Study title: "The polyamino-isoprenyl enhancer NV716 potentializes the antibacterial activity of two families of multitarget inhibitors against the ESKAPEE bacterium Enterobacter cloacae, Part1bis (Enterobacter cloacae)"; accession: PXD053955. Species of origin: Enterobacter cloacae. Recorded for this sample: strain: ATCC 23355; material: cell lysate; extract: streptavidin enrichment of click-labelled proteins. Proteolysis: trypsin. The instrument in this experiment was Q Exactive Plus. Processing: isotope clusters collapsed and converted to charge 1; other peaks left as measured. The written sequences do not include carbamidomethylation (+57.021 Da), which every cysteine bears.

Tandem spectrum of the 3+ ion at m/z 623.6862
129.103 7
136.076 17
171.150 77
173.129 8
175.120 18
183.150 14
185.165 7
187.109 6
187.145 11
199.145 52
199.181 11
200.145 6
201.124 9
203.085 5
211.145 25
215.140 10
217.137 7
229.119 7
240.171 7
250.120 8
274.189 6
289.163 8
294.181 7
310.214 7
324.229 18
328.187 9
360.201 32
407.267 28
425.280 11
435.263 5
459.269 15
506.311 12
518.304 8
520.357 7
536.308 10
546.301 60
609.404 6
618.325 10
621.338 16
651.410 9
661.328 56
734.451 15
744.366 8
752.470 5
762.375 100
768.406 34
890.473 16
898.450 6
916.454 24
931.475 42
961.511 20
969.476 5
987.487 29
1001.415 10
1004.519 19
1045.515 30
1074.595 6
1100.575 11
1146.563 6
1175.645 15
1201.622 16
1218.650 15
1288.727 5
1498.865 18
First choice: no peptide assigned
Observed mass: 1868.037 Da